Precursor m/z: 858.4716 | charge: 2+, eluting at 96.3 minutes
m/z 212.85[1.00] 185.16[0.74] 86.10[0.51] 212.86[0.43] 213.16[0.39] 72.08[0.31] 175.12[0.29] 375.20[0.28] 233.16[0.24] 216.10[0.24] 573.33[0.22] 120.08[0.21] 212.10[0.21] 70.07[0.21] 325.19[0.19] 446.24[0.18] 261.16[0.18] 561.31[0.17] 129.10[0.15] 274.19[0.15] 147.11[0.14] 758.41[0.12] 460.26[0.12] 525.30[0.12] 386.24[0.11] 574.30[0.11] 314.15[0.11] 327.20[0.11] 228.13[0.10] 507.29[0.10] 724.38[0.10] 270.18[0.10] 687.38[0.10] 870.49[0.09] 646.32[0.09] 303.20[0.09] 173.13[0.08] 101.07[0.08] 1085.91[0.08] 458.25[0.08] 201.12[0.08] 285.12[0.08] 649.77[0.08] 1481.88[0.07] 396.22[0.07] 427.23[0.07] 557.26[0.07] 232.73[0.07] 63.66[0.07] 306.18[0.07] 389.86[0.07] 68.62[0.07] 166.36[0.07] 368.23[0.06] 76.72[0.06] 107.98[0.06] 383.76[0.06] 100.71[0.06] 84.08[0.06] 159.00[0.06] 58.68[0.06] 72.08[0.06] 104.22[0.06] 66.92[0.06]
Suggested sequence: FINAQLVDVNGEIGVK
ID confidence: 90%
Monoisotopic mass: 1714.9254 Da
Explained intensity: 29%
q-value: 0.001
From protein: Heat shock 70kDa protein 4 (CNAG_06208, J9W2T4)
Protein positions: 88-103
Taxon: Cryptococcus neoformans
Precursor neutral mass: 1714.929 Da
Fragment matches:
* 86.10 = imm L/I
* 72.08 = imm V
* 375.20 = b3
* 233.16 = a2
* 120.08 = imm F
* 446.24 = b4
* 261.16 = b2
* 129.10 = y1-H2O
* 147.11 = y1
* 574.30 = b5
* 314.15 = internal-NAQ
* 270.18 = internal-IGV
* 687.38 = b6
* 303.20 = y3
* 101.07 = imm Q
* 427.23 = internal-INAQ
* 84.08 = imm K-NH3

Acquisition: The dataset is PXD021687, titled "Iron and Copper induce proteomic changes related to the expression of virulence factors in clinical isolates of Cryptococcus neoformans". Source species: Cryptococcus neoformans VNI. Recorded for this sample: strain: clinical isolate 2807 (VNI); material: cytoplasmic protein extract of yeast cells; medium: minimal medium. The proteins had been digested by trypsin. Run on Q Exactive HF.